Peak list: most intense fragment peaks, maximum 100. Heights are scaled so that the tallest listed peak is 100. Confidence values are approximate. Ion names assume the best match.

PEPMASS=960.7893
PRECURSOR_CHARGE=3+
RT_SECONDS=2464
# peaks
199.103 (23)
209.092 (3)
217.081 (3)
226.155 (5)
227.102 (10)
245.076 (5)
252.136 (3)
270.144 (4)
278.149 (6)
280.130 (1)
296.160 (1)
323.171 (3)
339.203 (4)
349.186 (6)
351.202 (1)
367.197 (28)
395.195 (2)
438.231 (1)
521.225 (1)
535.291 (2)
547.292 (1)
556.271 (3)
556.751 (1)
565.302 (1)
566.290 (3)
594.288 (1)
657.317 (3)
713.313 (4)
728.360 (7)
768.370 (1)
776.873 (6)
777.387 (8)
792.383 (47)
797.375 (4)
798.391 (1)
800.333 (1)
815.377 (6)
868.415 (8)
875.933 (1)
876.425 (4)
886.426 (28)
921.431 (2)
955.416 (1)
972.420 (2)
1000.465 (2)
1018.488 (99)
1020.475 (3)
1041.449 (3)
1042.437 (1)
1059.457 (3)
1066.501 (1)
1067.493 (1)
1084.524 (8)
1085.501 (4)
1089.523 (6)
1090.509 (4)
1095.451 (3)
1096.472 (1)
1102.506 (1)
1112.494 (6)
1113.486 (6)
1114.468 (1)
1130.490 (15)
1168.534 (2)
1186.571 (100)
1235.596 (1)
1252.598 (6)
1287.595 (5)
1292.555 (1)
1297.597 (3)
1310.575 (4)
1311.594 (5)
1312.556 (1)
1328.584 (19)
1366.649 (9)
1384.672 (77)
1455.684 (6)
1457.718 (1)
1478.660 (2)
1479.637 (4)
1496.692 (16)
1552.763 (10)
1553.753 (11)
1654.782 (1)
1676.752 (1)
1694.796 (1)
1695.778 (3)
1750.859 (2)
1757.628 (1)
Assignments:
351.202: y3 +GFK
566.290: y5 +NT
792.383: y7 +PE
921.431: y8 +E
1018.488: y9 +P
1089.523: y10 +A
1186.571: y11 +P
1384.672: y13 +PT
1455.684: y14 +A
728.360: y14 2+
1552.763: y15 +P
776.873: y15 2+
1750.859: y17 +PT
875.933: y17 2+
1084.524: y22 2+
245.076: b2 +DE
713.313: b6
800.333: b7 +S
972.420: b9 +TA
1059.457: b10 +S
1130.490: b11 +A
1328.584: b13 +PT
1496.692: b15 +PA
797.375: b16 2+ +P
1694.796: b17 +T
1000.465: y9-H2O
1366.649: y13-H2O
768.370: y15-NH3 2+
227.102: b4-NH3 2+
955.416: b9-NH3
1041.449: b10-H2O
1042.437: b10-NH3
521.225: b10-H2O 2+
1112.494: b11-H2O
1113.486: b11-NH3
556.751: b11-H2O 2+
1310.575: b13-H2O
1311.594: b13-NH3
1478.660: b15-H2O
1479.637: b15-NH3
1676.752: b17-H2O
217.081: a2
226.155: int(PK)
252.136: int(APT-H2O)
270.144: int(APT)
278.149: int(PTP-H2O)
296.160: int(PTP)
367.197: int(APTP)
556.271: int(PKNES)
657.317: int(PKNEST)
1553.753: y15 isotope
Possible peptides:
1. DEPKNESTASAPTPAPTPAPEPENTGFK, 0.99
Modified residues: none
Backbone bonds with an ion: 17 of 27
Protein's organism: Sordaria macrospora
Stretches of unproven order: D1-E2, P3-E6, T8-A9, P12-T13, P22-E23, N24-T25, G26-K28

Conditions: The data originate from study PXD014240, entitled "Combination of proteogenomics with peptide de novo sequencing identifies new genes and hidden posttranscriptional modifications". The analysed material came from Sordaria macrospora. The sample: strain: R19027 (wild type); genotype: wild type; genome: PRJNA391581; material: mycelium; time: 7 days; medium: BMM liquid medium; method: trypsin digestion, pH 8. The sample was digested using trypsin.